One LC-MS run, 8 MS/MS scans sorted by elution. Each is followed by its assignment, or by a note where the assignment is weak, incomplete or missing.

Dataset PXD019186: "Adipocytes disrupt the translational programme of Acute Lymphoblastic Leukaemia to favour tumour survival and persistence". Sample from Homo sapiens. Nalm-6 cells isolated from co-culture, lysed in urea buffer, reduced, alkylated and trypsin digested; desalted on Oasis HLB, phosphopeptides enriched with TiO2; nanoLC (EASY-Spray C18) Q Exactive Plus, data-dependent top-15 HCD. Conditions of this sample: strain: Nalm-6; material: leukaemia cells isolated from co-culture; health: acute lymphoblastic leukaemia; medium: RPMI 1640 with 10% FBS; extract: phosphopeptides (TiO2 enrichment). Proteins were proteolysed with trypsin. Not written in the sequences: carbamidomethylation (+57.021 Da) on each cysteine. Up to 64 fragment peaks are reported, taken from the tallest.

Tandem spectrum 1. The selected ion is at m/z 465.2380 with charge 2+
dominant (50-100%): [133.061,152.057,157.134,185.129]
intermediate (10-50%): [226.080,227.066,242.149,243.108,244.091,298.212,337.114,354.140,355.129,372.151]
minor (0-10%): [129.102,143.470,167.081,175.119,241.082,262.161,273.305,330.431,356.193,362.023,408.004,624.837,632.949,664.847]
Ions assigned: none
Proposed peptides: unassigned

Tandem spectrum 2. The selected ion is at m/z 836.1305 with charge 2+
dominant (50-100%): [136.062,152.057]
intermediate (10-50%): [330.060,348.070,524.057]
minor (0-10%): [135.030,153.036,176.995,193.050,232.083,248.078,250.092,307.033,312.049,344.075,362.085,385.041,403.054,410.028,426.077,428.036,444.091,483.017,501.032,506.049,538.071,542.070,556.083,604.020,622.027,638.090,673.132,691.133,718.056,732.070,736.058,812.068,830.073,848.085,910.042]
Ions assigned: none
Proposed peptides: not identified

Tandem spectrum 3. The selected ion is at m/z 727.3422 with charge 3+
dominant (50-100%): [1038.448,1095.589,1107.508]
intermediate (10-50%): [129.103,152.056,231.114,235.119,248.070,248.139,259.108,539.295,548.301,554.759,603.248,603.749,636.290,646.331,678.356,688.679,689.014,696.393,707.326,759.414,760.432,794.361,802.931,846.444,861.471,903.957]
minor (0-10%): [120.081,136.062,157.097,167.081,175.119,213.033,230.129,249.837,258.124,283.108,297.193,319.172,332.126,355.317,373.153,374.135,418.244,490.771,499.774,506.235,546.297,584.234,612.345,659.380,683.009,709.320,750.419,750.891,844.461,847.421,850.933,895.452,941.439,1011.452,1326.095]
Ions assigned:
175.119	y1 +R
319.172	y3 +SG
418.244	y4 +V
546.297	y5 +Q
659.380	y6 +L
760.432	y7 +T
861.471	y8 +T
499.774	y9²⁺ +H
1095.589	y10 +P
548.301	y10²⁺
612.345	y11²⁺ +K
696.393	y13²⁺ +PA
844.461	y8-NH3
490.771	y9-H2O²⁺
539.295	y10-H2O²⁺
759.414	y15-H3PO4²⁺
802.931	y16-H3PO4²⁺
846.444	y17-H3PO4²⁺
903.957	y18-H3PO4²⁺
258.124	b2-H2O
259.108	b2-NH3
373.153	b3-H2O
374.135	b3-NH3
248.139	a2
235.119	int(PH)
297.193	int(PAK)
678.356	int(PHTTLQ)
120.081	Imm-F
Proposed peptides:
1) QFDSSGS(ph)PAKPHTTLQVSGR	confident, 98%
Elemental formula: C89H143N28O34P
Protein: Partner and localizer of BRCA2 (PALB2, Q86YC2)
Organism: Homo sapiens

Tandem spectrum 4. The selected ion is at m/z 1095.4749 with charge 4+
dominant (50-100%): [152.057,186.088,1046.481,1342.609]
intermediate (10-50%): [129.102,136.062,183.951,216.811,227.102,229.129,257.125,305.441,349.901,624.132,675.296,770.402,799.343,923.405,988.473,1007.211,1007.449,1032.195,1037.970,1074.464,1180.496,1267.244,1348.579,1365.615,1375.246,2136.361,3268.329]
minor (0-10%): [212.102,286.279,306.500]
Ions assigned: none
Proposed peptides: unidentified

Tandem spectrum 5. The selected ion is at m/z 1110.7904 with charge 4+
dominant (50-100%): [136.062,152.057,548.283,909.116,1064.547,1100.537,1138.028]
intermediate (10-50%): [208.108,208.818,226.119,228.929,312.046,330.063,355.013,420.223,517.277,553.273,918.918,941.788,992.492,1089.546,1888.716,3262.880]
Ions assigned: none
Proposed peptides: no peptide assigned

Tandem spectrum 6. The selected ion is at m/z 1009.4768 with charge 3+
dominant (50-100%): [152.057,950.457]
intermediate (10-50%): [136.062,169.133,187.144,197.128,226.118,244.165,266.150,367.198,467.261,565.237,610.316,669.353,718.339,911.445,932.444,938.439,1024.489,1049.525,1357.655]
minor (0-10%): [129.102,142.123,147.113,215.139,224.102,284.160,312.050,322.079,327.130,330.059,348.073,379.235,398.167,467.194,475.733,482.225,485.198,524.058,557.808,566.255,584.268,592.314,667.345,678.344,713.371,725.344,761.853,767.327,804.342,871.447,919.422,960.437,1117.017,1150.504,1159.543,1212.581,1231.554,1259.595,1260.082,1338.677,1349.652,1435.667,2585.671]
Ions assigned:
147.113	y1 +K
367.198	y3 +GY
482.225	y4 +D
610.316	y5 +K
725.344	y6 +D
950.457	y8 +PQ
475.733	y8²⁺
1049.525	y9 +V
919.422	y16²⁺
1024.489	y18²⁺ +PI
215.139	b2 +LT
129.102	y1-H2O
592.314	y5-H2O
932.444	y8-H2O
1159.543	y21-H3PO4²⁺
1259.595	y23-H3PO4²⁺
197.128	b2-H2O
187.144	a2
266.150	int(PVS-H2O)
284.160	int(PVS)
584.268	int(PQDKD)
Proposed peptides:
1) LTPVSLSNS(ph)PIKGADCQEVPQDKDGYK	leaning, 65%
2) LTPVSLS(ph)NSPIKGADCQEVPQDKDGYK	doubtful, 20%
The site of the modification is ambiguous.
Protein: Transcriptional regulator ATRX (ATRX, P46100)
Organism: Homo sapiens

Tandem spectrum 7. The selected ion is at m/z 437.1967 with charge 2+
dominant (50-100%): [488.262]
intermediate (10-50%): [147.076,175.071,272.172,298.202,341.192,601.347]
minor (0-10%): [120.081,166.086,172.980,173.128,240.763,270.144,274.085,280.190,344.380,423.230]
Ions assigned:
272.172	y2 +PR
175.071	b2 +SS
341.192	y3-H3PO4
488.262	y4-H3PO4
601.347	y5-H3PO4
270.144	b3-H2O
147.076	a2
120.081	Imm-F
Proposed peptides:
1) SSLFS(ph)PR	fairly confident, 95%
Elemental formula: C35H57N10O14P
Protein: [F-actin]-monooxygenase MICAL3 (MICAL3, Q7RTP6)
Organism: Homo sapiens

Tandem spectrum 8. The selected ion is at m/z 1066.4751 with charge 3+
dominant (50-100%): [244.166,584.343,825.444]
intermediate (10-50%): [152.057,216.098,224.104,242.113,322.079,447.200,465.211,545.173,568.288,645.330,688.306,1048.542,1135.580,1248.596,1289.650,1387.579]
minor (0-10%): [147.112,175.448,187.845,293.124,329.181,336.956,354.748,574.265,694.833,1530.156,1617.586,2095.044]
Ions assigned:
147.112	y1 +K
244.166	y2 +P
584.343	y6
825.444	y9 +PGS
216.098	b2 +TN
329.181	b3 +L
645.330	b6 +TSQ
1248.596	b12
1048.542	y12-H3PO4
1135.580	y13-H3PO4
568.288	y13-H3PO4²⁺
1289.650	y15-H3PO4
224.104	int(PGS-H2O)
242.113	int(PGS)
322.079	int(PGS(ph))
Proposed peptides:
1) TNLTSQSSTTNLPGS(ph)PGSPGSPGS(ph)PGSPGSVPK	doubtful, 30%
2) TNLTSQSSTTNLPGSPGS(ph)PGSPGS(ph)PGSPGSVPK	doubtful, 30%
3) TNLTSQSSTTNLPGS(ph)PGSPGS(ph)PGSPGSPGSVPK	doubtful, 15%
4) TNLTSQSSTTNLPGSPGS(ph)PGS(ph)PGSPGSPGSVPK	doubtful, 15%
The site of the modification is ambiguous.
Protein: Serine/threonine-protein phosphatase 4 regulatory subunit 3A (PPP4R3A, Q6IN85)
Organism: Homo sapiens